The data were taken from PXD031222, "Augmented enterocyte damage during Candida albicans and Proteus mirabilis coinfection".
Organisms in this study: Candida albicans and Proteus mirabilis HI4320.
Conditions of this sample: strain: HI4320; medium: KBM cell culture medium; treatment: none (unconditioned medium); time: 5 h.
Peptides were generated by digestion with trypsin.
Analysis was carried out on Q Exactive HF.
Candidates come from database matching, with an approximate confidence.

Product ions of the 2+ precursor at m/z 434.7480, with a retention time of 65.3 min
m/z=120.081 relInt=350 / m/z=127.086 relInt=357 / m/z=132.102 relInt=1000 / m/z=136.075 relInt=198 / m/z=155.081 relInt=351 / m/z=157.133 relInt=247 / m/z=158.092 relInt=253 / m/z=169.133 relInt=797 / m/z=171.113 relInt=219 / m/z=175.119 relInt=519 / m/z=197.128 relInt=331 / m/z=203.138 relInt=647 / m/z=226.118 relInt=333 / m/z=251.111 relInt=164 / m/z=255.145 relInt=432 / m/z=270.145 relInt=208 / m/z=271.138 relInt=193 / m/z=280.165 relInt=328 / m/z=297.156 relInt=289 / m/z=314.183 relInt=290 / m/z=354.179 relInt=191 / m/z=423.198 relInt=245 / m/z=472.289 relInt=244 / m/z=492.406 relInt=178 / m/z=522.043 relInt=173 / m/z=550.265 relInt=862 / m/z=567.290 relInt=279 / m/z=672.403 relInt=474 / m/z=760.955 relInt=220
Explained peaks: 132.102: y1 +L; 203.138: y2 +A; 155.081: b2 +GP; 226.118: b3 +A; 297.156: b4 +A; 354.179: b5 +G; 567.290: b7 +NV; 550.265: b7-NH3; 127.086: a2; 171.113: int VA; 271.138: int GNV
Proposed peptides: {"GPAAGNVVAL": 0.99}
Modifications: none; Monoisotopic mass: 867.4814 Da; Precursor mass error: +0.0 ppm; Explained intensity: 46%; Residues the ladder does not order: G1-P2, N6-V7